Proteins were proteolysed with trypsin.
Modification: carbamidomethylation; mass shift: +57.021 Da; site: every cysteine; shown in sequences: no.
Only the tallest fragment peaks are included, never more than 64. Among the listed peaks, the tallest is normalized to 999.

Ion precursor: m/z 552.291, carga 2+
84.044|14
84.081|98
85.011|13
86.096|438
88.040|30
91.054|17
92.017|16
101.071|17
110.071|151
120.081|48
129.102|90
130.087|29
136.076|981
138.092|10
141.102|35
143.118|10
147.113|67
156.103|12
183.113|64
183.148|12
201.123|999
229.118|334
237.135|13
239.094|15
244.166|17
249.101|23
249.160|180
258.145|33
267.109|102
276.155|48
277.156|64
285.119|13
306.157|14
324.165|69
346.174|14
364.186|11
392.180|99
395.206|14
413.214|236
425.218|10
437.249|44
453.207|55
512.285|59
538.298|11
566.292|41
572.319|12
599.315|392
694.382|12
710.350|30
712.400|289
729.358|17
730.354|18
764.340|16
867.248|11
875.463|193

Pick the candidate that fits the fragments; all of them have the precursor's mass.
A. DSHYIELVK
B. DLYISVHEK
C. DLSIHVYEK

B, i.e. DLYISVHEK.

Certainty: 99%
Assigned peaks:
- 201.123: a(2)
- 136.076: Y immonium
- 86.096: L/I immonium
- 599.315: y(5)
- 229.118: b(2)
- 712.400: y(6)
- 413.214: y(3)
- 875.463: y(7)
- 249.160: int(LY-28)
- 110.071: H immonium
- 267.109: int(HE)
- 392.180: b(3)
- 84.081: K-17 immonium
- 129.102: y(1)-18
- 324.165: int(SVH)
- 147.113: y(1)
- 277.156: int(LY)
- 512.285: y(4)
- 453.207: int(SVHE)
- 276.155: y(2)
- 437.249: int(ISVH)
- 258.145: y(2)-18
- 88.040: a(1)
- 130.087: y(1)-17
- 249.101: int(HE-18)
- 306.157: int(SVH-18)
- 395.206: y(3)-18
- 84.044: E-18 immonium
- 237.135: int(VH)
- 694.382: y(6)-18
- 364.186: a(3)